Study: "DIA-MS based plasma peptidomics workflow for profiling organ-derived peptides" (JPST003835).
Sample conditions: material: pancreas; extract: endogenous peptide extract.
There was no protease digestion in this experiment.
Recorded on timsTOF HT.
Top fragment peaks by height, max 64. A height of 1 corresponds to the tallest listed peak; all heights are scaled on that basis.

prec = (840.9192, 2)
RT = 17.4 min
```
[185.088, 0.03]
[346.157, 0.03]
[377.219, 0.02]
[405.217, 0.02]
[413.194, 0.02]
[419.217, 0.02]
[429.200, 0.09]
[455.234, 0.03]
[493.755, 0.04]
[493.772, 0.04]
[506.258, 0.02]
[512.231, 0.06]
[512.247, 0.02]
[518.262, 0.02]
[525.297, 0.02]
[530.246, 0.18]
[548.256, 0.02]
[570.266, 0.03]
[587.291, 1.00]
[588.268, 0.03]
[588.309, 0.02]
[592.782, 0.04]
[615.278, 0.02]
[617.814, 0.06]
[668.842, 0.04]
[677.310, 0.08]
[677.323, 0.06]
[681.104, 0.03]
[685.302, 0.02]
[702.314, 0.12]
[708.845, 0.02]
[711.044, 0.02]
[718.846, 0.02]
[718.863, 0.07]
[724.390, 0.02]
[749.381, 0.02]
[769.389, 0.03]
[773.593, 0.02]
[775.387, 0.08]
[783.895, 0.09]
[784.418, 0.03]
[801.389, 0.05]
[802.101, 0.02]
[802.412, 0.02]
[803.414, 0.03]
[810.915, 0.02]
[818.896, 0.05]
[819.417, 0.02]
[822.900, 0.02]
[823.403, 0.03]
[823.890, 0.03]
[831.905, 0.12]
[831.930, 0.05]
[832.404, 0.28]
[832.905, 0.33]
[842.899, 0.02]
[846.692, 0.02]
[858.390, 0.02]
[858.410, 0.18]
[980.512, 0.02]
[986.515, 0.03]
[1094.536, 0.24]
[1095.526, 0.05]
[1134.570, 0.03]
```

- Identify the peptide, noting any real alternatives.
  [+42.0106]-TTTTTFKGVDPNSRN (prob. 99%)

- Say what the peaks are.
  346.16 b3, 377.22 internal TFK, 429.20 b4-H2O, 455.23 internal PNSR, 493.76 y9++, 530.25 b5-H2O, 548.26 b5, 570.27 y5-NH3, 587.29 y5, 617.81 y11++, 677.31 b6-H2O, 685.30 y6-NH3, 702.31 y6, 718.86 y13++, 769.39 y14++, 801.39 y7, 831.91 p-H2O++, 832.40 p-NH3++, 832.91 p-NH3++ 13C, 858.41 y8, 986.52 y9, 1094.54 b10

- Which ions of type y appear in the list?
  y5, y6, y7, y8, y9, y11, y13 and y14.

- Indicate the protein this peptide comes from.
  Jupiter microtubule associated homolog 1 (Jpt1, P97825), residues 2 to 16.

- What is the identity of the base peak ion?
  m/z 587.291: y5, the last 5 residues (PNSRN), charge 1+.